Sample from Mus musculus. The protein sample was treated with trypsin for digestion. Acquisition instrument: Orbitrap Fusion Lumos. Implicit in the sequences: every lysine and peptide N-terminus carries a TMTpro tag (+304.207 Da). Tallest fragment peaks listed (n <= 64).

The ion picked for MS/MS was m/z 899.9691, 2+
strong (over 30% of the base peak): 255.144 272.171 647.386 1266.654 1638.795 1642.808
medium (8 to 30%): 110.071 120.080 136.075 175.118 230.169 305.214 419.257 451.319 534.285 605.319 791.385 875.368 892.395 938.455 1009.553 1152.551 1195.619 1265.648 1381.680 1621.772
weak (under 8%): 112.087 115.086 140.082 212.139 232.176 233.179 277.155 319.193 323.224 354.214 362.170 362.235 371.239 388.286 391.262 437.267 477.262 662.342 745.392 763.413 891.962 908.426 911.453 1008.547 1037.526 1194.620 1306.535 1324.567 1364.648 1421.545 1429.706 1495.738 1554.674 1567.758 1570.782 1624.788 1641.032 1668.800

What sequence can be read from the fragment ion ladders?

Converting the precursor at m/z 899.9691 (2+) to neutral mass gives 1797.924 Da.

y series, read from the C-terminus, beginning at water plus a proton (19.018):
y1 175.118: +156.100 = R
y2 272.171: +97.053 = P
y3 371.239: +99.068 = V
y5 647.386: +276.147 = maybe L/I + Y; order not shown
y 1008.547: +361.161 = a gap, not read here
y 1194.620: +186.073 = maybe W, or A + D, or E + G; order not shown
From the last y ion to the intact peptide (MH+): 604.31 = maybe H + Y, or N + W, after taking off the terminal +304.21; order not shown

The b series is read from the N-terminus and starts from a proton (1.007):
b1 419.257: +418.250 = N with the terminal +304.21
b2 534.285: +115.028 = D
b3 605.319: +71.034 = A
b4 662.342: +57.023 = G
b5 791.385: +129.043 = E
b6 938.455: +147.070 = F
b7 1037.526: +99.071 = V
b8 1152.551: +115.025 = D
b9 1265.648: +113.097 = L/I

Between the cleavages of b 1265.648 and y 371.239, by the precursor mass: 163.05 = Y

The peptide assignment is NDAGEFVDLYVPR, for which the calculated mass is 1797.922 Da. The masses do not tell L from I, so that choice is not read from the ladders.

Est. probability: 0.99
Ion assignments:
- 175.118: y(1)
- 272.171: y(2)
- 371.239: y(3)
- 647.386: y(5)
- 1008.547: y(8)
- 1194.620: y(10)
- 419.257: b(1)
- 534.285: b(2)
- 605.319: b(3)
- 662.342: b(4)
- 791.385: b(5)
- 938.455: b(6)
- 1037.526: b(7)
- 1152.551: b(8)
- 1265.648: b(9)
- 1624.788: b(12)
- 255.144: y(2)-NH3
- 354.214: y(3)-NH3
- 745.392: y(6)-NH3
- 391.262: a(1)
- 277.155: internal LY
- 362.170: internal FVD
- 112.087: imm(R-NH3)
- 120.080: imm(F)
- 136.075: imm(Y)
- 305.214: intact tag